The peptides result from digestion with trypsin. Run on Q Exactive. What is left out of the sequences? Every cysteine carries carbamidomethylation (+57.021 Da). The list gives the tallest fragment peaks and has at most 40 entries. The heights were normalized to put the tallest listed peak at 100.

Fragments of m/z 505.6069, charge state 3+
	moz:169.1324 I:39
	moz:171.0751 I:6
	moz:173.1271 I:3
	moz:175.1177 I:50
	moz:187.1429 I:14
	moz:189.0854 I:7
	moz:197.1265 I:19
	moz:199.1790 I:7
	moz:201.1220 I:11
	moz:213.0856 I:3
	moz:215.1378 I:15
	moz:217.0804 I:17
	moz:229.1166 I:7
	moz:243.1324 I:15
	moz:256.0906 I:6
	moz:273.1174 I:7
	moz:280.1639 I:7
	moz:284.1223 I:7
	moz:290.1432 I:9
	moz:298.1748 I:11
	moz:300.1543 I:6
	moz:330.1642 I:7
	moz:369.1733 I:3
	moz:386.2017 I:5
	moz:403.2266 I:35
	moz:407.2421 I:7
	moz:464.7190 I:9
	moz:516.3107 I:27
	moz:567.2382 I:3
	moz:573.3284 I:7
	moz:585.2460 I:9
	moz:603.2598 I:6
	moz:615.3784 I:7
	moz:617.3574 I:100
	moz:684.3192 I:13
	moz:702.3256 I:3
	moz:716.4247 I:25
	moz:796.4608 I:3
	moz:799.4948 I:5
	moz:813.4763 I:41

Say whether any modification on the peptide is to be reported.
The answer is no.

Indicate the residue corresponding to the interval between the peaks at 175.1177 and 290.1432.
A residue mass of 115.0269, that of aspartate (D), matches the observed gap of 115.0255.

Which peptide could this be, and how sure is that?
1. TDLEGSVPVTIIDR, 0.99

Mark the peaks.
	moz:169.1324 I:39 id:internal VP-CO
	moz:171.0751 I:6 id:?
	moz:173.1271 I:3 id:internal VT-CO
	moz:175.1177 I:50 id:y1
	moz:187.1429 I:14 id:internal TI-CO
	moz:189.0854 I:7 id:a2
	moz:197.1265 I:19 id:internal VP
	moz:199.1790 I:7 id:?
	moz:201.1220 I:11 id:internal VT
	moz:213.0856 I:3 id:?
	moz:215.1378 I:15 id:internal TI
	moz:217.0804 I:17 id:b2
	moz:229.1166 I:7 id:internal DL
	moz:243.1324 I:15 id:internal LE
	moz:256.0906 I:6 id:?
	moz:273.1174 I:7 id:y2-NH3
	moz:280.1639 I:7 id:internal PVT-H2O
	moz:284.1223 I:7 id:?
	moz:290.1432 I:9 id:y2
	moz:298.1748 I:11 id:internal PVT
	moz:300.1543 I:6 id:internal LEG
	moz:330.1642 I:7 id:b3
	moz:369.1733 I:3 id:?
	moz:386.2017 I:5 id:y3-NH3
	moz:403.2266 I:35 id:y3
	moz:407.2421 I:7 id:y7^2
	moz:464.7190 I:9 id:?
	moz:516.3107 I:27 id:y4
	moz:567.2382 I:3 id:?
	moz:573.3284 I:7 id:?
	moz:585.2460 I:9 id:b6-H2O
	moz:603.2598 I:6 id:b6
	moz:615.3784 I:7 id:?
	moz:617.3574 I:100 id:y5
	moz:684.3192 I:13 id:b7-H2O
	moz:702.3256 I:3 id:b7
	moz:716.4247 I:25 id:y6
	moz:796.4608 I:3 id:?
	moz:799.4948 I:5 id:?
	moz:813.4763 I:41 id:y7

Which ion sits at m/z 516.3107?
m/z 516.3107 is labelled y4, which refers to the last 4 residues (IIDR), charge 1+.